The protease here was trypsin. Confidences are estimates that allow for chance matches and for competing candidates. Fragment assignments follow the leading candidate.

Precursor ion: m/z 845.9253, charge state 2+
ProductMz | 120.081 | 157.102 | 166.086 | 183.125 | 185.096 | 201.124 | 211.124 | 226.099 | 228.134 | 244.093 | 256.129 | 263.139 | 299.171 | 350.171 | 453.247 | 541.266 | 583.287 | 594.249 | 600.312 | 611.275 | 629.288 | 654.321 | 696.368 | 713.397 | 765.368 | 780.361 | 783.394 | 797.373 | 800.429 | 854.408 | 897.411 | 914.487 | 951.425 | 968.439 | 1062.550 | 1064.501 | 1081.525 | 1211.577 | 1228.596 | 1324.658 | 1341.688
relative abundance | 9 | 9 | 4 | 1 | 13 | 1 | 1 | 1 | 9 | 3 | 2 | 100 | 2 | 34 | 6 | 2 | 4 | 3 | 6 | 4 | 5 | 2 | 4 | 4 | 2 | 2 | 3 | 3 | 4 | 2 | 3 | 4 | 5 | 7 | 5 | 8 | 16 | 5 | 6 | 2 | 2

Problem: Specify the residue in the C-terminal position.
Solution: Phenylalanine (F)

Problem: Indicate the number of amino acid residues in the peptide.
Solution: It contains 16 residues.

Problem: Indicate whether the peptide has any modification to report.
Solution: No, nothing to report.

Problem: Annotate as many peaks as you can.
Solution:
- imm. F, 120.081
- y1, 166.086
- IS internal, 201.124
- LN internal, 228.134
- NE internal, 244.093
- y2, 263.139
- b3, 299.171
- y3, 350.171
- PAGNI internal, 453.247
- PAGNIF internal, 600.312
- b6-18, 611.275
- b6, 629.288
- b8-17, 780.361
- b8, 797.373
- b9, 854.408
- b10-17, 951.425
- b10, 968.439
- y10, 1062.550
- b11-17, 1064.501
- b11, 1081.525
- b12-17, 1211.577
- b12, 1228.596
- b13-17, 1324.658
- b13, 1341.688

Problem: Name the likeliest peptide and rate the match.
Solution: ALNESNPAGNIFISPF
Confidence in the match: 99%
Runners-up: n/a

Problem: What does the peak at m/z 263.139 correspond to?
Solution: For m/z 263.139, the assignment is y2: the last 2 residues (PF), charge 1+.

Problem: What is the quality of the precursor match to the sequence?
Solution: The expected m/z is 845.9254, making the error -0.1 ppm.

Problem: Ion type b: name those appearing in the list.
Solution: b3, b6, b8, b9, b10, b11, b12 and b13.

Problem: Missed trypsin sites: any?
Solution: There are none.